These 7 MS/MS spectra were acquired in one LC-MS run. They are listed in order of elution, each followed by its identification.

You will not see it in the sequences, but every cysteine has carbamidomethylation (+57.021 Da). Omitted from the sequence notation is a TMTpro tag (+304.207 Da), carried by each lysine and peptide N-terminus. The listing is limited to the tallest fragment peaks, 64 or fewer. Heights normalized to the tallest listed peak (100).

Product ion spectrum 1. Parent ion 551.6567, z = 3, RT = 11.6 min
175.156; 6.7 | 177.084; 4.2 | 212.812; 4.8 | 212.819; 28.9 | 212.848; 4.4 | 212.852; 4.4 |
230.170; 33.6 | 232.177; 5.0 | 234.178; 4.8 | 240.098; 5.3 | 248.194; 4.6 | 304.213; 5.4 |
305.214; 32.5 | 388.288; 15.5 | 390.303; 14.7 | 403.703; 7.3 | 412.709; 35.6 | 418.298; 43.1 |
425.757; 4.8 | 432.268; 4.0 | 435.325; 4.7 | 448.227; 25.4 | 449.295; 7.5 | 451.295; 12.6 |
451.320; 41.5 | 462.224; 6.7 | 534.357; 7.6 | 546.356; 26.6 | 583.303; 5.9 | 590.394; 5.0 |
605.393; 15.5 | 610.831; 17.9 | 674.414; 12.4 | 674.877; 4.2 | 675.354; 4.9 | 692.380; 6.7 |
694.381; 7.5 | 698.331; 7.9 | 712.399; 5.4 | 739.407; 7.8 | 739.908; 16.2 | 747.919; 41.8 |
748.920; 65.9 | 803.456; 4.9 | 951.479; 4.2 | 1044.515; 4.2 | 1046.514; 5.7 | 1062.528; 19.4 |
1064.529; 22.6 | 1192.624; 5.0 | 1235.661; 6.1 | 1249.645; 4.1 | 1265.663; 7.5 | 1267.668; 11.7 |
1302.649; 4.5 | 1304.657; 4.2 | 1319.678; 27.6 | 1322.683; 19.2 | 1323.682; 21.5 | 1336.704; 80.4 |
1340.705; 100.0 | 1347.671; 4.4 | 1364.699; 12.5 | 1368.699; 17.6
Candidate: LQQENERK (0.99)
Bond coverage: 6 of 7
From protein: cAMP-dependent protein kinase type II-beta regulatory subunit (Prkar2b, P12369)
Taxon: Rattus norvegicus
Precursor neutral mass: 1651.948 Da
Explained peaks:
451.320 → y1
304.213 → y2++
425.757 → y4++
1235.661 → y7
418.298 → b1
546.356 → b2
674.414 → b3
803.456 → b4
590.394 → y2-NH3
390.303 → a1
305.214 → whole tag

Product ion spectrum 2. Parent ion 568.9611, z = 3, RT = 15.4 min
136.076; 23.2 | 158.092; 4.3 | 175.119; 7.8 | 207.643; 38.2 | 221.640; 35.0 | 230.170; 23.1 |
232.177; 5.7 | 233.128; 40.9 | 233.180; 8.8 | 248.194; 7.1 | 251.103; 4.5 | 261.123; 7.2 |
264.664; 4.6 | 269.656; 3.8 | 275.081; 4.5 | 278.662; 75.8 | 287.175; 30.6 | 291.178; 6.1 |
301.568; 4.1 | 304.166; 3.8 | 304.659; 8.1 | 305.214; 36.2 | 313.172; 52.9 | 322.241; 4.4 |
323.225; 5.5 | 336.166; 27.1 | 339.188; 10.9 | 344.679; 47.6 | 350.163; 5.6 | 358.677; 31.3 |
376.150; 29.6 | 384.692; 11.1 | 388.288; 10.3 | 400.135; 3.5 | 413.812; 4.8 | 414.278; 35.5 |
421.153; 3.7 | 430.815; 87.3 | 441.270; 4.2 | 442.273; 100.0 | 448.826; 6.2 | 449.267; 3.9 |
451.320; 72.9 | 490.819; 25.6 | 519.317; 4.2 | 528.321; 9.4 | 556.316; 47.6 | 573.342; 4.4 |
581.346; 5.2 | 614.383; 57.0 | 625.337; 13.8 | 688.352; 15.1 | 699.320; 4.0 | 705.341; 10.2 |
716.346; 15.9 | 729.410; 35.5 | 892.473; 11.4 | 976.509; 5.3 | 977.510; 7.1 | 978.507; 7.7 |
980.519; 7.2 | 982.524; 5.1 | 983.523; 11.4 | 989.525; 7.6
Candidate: HNCPYDYK (0.99)
Bond coverage: 7 of 7
Precursor neutral mass: 1703.861 Da
Explained peaks:
451.320 → y1
614.383 → y2
729.410 → y3
892.473 → y4
989.525 → y5
442.273 → b1
221.640 → b1++
556.316 → b2
278.662 → b2++
716.346 → b3
358.677 → b3++
269.656 → b2-H2O++
699.320 → b3-NH3
350.163 → b3-NH3++
414.278 → a1
528.321 → a2
688.352 → a3
233.128 → PY-CO internal
261.123 → PY internal
275.081 → NC internal
376.150 → PYD internal
421.153 → CPY internal
136.076 → Imm-Y
305.214 → whole tag

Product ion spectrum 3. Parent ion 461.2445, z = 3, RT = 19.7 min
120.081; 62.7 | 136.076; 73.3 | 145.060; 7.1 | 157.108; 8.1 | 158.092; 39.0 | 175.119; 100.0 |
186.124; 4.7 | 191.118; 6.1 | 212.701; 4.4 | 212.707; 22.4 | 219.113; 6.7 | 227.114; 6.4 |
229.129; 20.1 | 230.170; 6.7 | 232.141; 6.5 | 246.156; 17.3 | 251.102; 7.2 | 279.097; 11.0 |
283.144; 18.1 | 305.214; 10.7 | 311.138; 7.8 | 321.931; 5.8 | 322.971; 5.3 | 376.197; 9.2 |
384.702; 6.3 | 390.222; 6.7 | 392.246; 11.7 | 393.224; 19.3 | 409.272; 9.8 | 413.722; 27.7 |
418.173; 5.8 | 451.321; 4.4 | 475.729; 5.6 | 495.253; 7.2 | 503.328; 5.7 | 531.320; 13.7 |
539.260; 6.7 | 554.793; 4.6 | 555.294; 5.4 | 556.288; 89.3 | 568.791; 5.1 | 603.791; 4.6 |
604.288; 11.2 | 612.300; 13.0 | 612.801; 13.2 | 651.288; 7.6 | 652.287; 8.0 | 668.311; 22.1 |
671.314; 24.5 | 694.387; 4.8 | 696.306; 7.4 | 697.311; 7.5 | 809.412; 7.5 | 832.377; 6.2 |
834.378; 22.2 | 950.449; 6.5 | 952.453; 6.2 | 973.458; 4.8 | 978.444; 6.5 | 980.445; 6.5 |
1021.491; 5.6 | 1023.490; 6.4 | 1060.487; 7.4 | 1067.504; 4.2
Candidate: SRYDYFAR (0.99)
Bond coverage: 7 of 7
Precursor neutral mass: 1380.712 Da
Explained peaks:
175.119 → y1
246.156 → y2
393.224 → y3
556.288 → y4
671.314 → y5
834.378 → y6
392.246 → b1
413.722 → b4++
495.253 → b5++
568.791 → b6++
157.108 → y1-H2O
158.092 → y1-NH3
229.129 → y2-NH3
376.197 → y3-NH3
539.260 → y4-NH3
973.458 → y7-NH3
531.320 → b2-NH3
694.387 → b3-NH3
809.412 → b4-NH3
191.118 → FA-CO internal
219.113 → FA internal
251.102 → YD-CO internal
279.097 → YD internal
283.144 → YF-CO internal
311.138 → YF internal
120.081 → Imm-F
136.076 → Imm-Y
305.214 → whole tag

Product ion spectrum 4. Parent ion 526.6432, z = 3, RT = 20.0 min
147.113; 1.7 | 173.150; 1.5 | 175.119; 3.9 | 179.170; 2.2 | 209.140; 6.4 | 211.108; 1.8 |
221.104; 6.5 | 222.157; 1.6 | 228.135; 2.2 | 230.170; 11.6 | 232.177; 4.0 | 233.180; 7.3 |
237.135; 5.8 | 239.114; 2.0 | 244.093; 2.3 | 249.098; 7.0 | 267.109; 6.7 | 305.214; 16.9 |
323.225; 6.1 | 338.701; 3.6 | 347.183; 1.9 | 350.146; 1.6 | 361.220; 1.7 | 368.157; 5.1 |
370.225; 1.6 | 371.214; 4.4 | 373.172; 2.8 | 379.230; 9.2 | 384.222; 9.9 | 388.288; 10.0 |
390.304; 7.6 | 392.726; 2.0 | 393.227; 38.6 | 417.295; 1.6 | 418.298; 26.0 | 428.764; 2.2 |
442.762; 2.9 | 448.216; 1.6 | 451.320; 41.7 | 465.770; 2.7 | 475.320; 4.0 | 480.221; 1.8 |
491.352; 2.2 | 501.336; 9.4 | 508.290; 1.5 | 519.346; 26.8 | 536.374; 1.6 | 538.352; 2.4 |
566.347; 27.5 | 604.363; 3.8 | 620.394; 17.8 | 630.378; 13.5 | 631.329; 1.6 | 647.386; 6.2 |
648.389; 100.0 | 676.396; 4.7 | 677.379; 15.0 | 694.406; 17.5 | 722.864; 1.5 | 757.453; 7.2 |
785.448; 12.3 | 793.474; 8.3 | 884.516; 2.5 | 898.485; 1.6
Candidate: LTEHVQDK (0.99)
Bond coverage: 7 of 7
Precursor neutral mass: 1576.908 Da
Explained peaks:
451.320 → y1
566.347 → y2
694.406 → y3
793.474 → y4
465.770 → y5++
418.298 → b1
519.346 → b2
648.389 → b3
785.448 → b4
393.227 → b4++
884.516 → b5
442.762 → b5++
676.396 → y3-H2O
677.379 → y3-NH3
338.701 → y3-H2O++
501.336 → b2-H2O
630.378 → b3-H2O
384.222 → b4-H2O++
390.304 → a1
491.352 → a2
620.394 → a3
757.453 → a4
209.140 → HV-CO internal
228.135 → VQ internal
237.135 → HV internal
239.114 → EH-CO internal
244.093 → QD internal
249.098 → EH-H2O internal
267.109 → EH internal
350.146 → TEH-H2O internal
368.157 → TEH internal
480.221 → HVQD internal
305.214 → whole tag

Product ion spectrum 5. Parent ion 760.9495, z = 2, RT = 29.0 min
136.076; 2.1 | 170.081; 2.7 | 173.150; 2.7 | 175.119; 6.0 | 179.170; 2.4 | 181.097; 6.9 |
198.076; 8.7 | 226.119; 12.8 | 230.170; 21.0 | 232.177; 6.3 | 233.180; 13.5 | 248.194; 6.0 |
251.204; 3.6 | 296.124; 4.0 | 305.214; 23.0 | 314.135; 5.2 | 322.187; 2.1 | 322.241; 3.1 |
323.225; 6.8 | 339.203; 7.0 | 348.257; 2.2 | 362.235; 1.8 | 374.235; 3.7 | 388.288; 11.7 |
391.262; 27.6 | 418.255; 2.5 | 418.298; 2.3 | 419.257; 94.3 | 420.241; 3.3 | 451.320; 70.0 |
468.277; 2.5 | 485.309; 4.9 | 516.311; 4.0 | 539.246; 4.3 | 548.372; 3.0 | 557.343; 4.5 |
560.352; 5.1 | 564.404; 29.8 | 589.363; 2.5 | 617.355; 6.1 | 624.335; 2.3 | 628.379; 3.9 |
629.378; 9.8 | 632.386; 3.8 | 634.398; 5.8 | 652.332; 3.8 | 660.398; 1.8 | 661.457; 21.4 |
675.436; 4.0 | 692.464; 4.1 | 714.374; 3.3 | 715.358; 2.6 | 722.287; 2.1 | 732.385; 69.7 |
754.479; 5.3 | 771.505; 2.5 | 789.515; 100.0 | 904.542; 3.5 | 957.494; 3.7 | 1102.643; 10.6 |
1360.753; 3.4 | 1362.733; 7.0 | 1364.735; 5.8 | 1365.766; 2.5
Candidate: NPTDPQLK (0.99)
Bond coverage: 7 of 7
From protein: Fibroblast growth factor (Fgf14, A6HUN2)
Taxon: Rattus norvegicus
Precursor neutral mass: 1519.884 Da
Explained peaks:
451.320 → y1
564.404 → y2
692.464 → y3
789.515 → y4
904.542 → y5
1102.643 → y7
419.257 → b1
516.311 → b2
617.355 → b3
732.385 → b4
957.494 → b6
675.436 → y3-NH3
771.505 → y4-H2O
714.374 → b4-H2O
715.358 → b4-NH3
391.262 → a1
589.363 → a3
226.119 → PQ internal
296.124 → PTD-H2O internal
314.135 → PTD internal
339.203 → PQL internal
539.246 → PTDPQ internal
652.332 → PTDPQL internal
305.214 → whole tag

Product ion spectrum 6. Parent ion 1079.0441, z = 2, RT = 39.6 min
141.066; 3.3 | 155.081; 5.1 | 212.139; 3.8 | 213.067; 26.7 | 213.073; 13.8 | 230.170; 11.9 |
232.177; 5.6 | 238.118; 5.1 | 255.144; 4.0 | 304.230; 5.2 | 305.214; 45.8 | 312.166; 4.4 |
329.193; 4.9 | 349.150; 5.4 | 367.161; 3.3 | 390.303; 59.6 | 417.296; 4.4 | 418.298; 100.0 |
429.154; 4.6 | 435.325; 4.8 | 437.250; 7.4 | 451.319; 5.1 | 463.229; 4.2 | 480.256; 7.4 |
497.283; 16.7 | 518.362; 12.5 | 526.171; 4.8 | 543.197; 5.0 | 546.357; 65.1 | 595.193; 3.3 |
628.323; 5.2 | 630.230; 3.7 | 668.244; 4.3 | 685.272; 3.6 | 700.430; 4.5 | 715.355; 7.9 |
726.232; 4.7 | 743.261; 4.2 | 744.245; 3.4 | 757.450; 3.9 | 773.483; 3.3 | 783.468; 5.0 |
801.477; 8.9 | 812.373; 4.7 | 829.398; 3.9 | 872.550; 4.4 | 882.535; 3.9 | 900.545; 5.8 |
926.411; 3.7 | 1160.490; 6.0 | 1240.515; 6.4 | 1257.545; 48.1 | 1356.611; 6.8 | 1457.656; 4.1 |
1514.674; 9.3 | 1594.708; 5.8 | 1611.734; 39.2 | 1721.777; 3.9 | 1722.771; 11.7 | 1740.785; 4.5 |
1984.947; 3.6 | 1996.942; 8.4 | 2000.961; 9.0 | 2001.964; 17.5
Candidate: IQPGTVPGCNNSMPAGPR (0.99)
Bond coverage: 12 of 17
From protein: Phospholipid phosphatase-related protein type 4 (Plppr4, Q7TMB7)
Taxon: Rattus norvegicus
Precursor neutral mass: 2156.074 Da
Explained peaks:
329.193 → y3
497.283 → y5
628.323 → y6
715.355 → y7
829.398 → y8
1160.490 → y11
1257.545 → y12
1356.611 → y13
1457.656 → y14
1514.674 → y15
1611.734 → y16
418.298 → b1
546.357 → b2
700.430 → b4
801.477 → b5
900.545 → b6
255.144 → y2-NH3
312.166 → y3-NH3
480.256 → y5-NH3
812.373 → y8-NH3
926.411 → y9-NH3
1240.515 → y12-NH3
1594.708 → y16-NH3
1721.777 → y17-H2O
1722.771 → y17-NH3
783.468 → b5-H2O
882.535 → b6-H2O
390.303 → a1
518.362 → a2
773.483 → a5
872.550 → a6
155.081 → PG internal
429.154 → PGCN internal
543.197 → PGCNN internal
630.230 → PGCNNS internal
305.214 → whole tag

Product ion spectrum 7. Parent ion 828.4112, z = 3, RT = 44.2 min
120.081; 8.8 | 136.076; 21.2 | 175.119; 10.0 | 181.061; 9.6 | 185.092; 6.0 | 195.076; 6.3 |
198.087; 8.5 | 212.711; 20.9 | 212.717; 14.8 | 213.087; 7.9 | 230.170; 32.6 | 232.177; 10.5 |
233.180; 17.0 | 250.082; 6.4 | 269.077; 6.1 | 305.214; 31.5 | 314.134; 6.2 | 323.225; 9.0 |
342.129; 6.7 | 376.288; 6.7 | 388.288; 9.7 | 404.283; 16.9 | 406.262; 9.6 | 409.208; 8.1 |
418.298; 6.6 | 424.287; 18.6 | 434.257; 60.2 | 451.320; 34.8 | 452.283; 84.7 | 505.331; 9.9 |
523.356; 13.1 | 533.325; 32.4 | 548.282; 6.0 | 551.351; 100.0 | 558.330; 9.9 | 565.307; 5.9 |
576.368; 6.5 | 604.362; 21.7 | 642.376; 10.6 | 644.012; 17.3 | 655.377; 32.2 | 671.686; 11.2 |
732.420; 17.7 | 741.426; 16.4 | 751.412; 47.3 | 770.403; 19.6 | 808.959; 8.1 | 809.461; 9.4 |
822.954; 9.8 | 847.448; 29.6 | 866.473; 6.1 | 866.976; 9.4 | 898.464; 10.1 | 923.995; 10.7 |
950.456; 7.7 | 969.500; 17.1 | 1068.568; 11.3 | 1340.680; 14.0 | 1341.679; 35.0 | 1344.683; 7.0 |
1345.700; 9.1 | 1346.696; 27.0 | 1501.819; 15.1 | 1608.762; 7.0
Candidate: FVPPVDRPAPTYSNM(ox)EEVD (0.90)
Bond coverage: 7 of 18
From protein: ubiquitinyl hydrolase 1 (Usp19, A0A0G2JVN4)
Taxon: Rattus norvegicus
Precursor neutral mass: 2482.212 Da
Explained peaks:
452.283 → b1
551.351 → b2
558.330 → b7++
642.376 → b9++
741.426 → b11++
822.954 → b12++
866.473 → b13++
732.420 → b11-H2O++
424.287 → a1
523.356 → a2
409.208 → PPVD internal
565.307 → PPVDR internal
120.081 → Imm-F
136.076 → Imm-Y
305.214 → whole tag
866.976 → b13++ M+1

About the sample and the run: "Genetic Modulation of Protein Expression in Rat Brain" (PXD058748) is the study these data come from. The origin of the sample is Rattus norvegicus. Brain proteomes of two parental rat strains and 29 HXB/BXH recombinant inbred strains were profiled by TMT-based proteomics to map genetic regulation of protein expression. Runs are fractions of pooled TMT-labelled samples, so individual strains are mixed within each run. Recorded for this sample: material: whole brain. Enzyme used for proteolysis: trypsin. Instrument used: Orbitrap Fusion. Fragmentation used: HCD.